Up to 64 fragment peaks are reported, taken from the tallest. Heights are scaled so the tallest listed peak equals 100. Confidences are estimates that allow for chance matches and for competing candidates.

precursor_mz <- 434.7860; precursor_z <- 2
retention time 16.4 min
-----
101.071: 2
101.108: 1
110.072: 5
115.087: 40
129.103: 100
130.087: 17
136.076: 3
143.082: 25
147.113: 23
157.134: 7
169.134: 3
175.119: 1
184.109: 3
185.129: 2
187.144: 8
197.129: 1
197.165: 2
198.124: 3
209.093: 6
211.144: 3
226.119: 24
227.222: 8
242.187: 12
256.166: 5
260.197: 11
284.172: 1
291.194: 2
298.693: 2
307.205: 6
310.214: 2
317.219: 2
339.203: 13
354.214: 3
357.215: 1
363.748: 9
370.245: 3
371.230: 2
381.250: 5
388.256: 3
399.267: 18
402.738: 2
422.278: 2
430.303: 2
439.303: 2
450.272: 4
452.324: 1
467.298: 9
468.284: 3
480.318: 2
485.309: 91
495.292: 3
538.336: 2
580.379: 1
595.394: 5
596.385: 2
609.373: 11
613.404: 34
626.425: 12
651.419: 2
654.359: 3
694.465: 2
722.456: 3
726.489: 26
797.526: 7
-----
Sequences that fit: {"AALKPQIK": "99%"}
Elemental formula: C40H73N11O10
Calculated mass: 867.5542 Da
Mass error: +3.7 ppm
Intensity explained: 83%
Backbone bonds with an ion: 7 of 7
From protein: ATP synthase F1 subunit epsilon (atp5f1e, F8W3H2)
Protein's organism: Danio rerio
What each peak is:
129.103 → y1-H2O
485.309 → y4
115.087 → a2
613.404 → y5
726.489 → y6
143.082 → b2
226.119 → int PQ
147.113 → y1
399.267 → y7++
130.087 → y1-NH3
339.203 → int PQI
242.187 → y2-H2O
260.197 → y2
609.373 → b6
467.298 → y4-H2O
363.748 → y6++
157.134 → int AL-CO
797.526 → y7
307.205 → y5++
256.166 → b3
388.256 → y3
722.456 → b7
198.124 → int PQ-CO
354.214 → int KPQ
370.245 → y3-H2O
468.284 → y4-NH3
371.230 → y3-NH3
694.465 → a7
298.693 → y5-NH3++
185.129 → int AL
101.071 → Imm-Q
101.108 → Imm-K

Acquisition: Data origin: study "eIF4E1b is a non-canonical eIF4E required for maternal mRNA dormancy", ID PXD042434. This sample is of Danio rerio origin. The peptides result from digestion with trypsin. Ions fragmented via HCD.